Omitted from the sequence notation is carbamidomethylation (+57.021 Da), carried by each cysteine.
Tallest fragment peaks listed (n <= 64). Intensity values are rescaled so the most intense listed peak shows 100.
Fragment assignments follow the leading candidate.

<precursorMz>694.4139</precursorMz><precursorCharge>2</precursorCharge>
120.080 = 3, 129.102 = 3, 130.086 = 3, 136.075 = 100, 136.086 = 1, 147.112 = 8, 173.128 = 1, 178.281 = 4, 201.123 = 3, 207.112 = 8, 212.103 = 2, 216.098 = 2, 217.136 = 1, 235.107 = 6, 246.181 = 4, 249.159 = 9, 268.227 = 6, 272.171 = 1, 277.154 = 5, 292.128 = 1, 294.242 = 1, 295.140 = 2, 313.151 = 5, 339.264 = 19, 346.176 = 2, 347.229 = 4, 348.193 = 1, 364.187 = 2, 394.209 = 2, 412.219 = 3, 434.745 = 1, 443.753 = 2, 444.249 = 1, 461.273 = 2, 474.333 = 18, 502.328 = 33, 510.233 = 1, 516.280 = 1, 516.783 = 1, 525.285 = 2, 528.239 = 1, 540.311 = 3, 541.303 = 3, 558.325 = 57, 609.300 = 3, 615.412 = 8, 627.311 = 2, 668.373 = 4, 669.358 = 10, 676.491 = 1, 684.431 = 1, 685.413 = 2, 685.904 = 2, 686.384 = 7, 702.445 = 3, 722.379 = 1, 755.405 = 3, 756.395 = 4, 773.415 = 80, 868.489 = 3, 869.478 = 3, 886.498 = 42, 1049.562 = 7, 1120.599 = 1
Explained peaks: 129.102 [y1-H2O], 130.086 [y1-NH3], 136.075 [imm. Y], 147.112 [y1], 173.128 [internal-LS-CO], 201.123 [internal-LS], 207.112 [internal-AY-CO], 212.103 [internal-PN], 216.098 [internal-SQ], 235.107 [internal-AY], 246.181 [y2], 249.159 [internal-YL-CO], 268.227 [b1], 277.154 [internal-YL], 295.140 [internal-SQP-H2O], 313.151 [internal-SQP], 339.264 [b2], 346.176 [internal-YLS-H2O], 347.229 [y3], 348.193 [internal-AYL], 364.187 [internal-YLS], 412.219 [internal-PNTV], 434.745 [y8-H2O++], 443.753 [y8++], 444.249 [y4-NH3], 461.273 [y4], 474.333 [a3], 502.328 [b3], 516.280 [y9-H2O++], 516.783 [y9-H2O++ iso1], 525.285 [y9++], 540.311 [y5-H2O], 541.303 [y5-NH3], 558.325 [y5], 615.412 [b4], 668.373 [y6-H2O], 669.358 [y6-NH3], 684.431 [b5-H2O], 685.413 [p-H2O++], 685.904 [p-NH3++], 686.384 [y6], 702.445 [b5], 755.405 [y7-H2O], 756.395 [y7-NH3], 773.415 [y7], 868.489 [y8-H2O], 869.478 [y8-NH3], 886.498 [y8], 1049.562 [y9], 1120.599 [y10]
Plausible peptides:
  [Myristoyl]-GAYLSQPNTVK (prob. 0.90)
Modifications: myristoylation on the N-terminus; Molecular formula: C66H110N14O18; Calculated monoisotopic mass: 1386.8123 Da; Precursor error: +0.7 ppm; From protein: Protein phosphatase 1G (Ppm1g, Q61074); Position in protein: 2-12; Taxon: Mus musculus; Neutral mass: 1386.813 Da

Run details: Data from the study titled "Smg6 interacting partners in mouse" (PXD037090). Origin (species): Mus musculus. Recorded for this sample: material: chromatoid body from testis; genotype: Smg6 germ-cell conditional knockout (Ngn3-Cre); extract: DDX4 immunoprecipitation (chromatoid body isolation). Enzyme used for proteolysis: trypsin. Measured on LTQ Orbitrap Elite (HCD).